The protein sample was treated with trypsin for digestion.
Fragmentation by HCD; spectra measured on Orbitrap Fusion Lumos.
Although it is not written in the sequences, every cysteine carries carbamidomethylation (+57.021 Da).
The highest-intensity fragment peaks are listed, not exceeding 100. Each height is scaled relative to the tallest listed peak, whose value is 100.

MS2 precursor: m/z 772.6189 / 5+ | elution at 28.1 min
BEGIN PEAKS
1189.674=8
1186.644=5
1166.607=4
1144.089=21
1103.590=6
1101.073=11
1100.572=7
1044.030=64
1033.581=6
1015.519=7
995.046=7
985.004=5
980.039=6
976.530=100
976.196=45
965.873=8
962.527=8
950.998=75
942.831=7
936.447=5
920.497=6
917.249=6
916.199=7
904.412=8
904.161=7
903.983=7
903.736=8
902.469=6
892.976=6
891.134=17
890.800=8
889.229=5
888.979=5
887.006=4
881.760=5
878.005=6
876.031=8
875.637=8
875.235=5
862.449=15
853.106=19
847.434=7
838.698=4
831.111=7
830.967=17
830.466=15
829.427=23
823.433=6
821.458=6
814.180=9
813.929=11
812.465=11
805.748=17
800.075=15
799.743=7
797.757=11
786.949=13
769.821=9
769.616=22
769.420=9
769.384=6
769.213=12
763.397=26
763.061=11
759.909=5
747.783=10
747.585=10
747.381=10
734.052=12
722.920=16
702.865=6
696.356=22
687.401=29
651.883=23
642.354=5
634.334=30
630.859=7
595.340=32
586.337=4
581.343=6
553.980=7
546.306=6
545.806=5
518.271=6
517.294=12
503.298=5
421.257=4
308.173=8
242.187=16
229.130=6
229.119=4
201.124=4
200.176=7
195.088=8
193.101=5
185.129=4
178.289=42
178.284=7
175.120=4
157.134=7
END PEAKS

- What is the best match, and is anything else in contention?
  GHIINKGEAIGVIAAQSIGEPGTQLTMRTFHIGGAASR (99%)

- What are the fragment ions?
  y1 (175.120), y6 (518.271), y13²⁺ (702.865), y15²⁺ (823.433), y17²⁺ (902.469), y18²⁺ (950.998), y18³⁺ (634.334), y19²⁺ (1015.519), y20²⁺ (1044.030), y20³⁺ (696.356), y21²⁺ (1100.572), y21³⁺ (734.052), y22²⁺ (1144.089), y22³⁺ (763.061), y23³⁺ (805.748), y24³⁺ (829.427), y25³⁺ (853.106), y26³⁺ (890.800), y28³⁺ (942.831), b2 (195.088), b3 (308.173), b4 (421.257), b9 (920.497), b10 (1033.581), b10²⁺ (517.294), b11²⁺ (545.806), b12 (1189.674), b12²⁺ (595.340), b13²⁺ (651.883), b14²⁺ (687.401), b15²⁺ (722.920), b16²⁺ (786.949), b17²⁺ (830.466), b17³⁺ (553.980), b18²⁺ (887.006), b20²⁺ (980.039), b12-H2O²⁺ (586.337), b17-H2O²⁺ (821.458), b18-H2O²⁺ (878.005), p-NH3⁵⁺ (769.213), int. AI-CO (157.134), int. AI (185.129), int. SI (201.124), b11²⁺ isotope (546.306), y22³⁺ isotope (763.397), p-NH3⁵⁺ isotope (769.420), p-NH3⁵⁺ 2nd isotope (769.616), p-NH3⁵⁺ 3rd isotope (769.821), b17²⁺ isotope (830.967), y26³⁺ isotope (891.134), y21²⁺ isotope (1101.073)

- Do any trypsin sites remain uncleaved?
  2 skipped, after K6 and R28.

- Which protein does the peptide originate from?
  DNA-directed RNA polymerase subunit beta' (rpoC, P0A8T8), residues 906 to 943.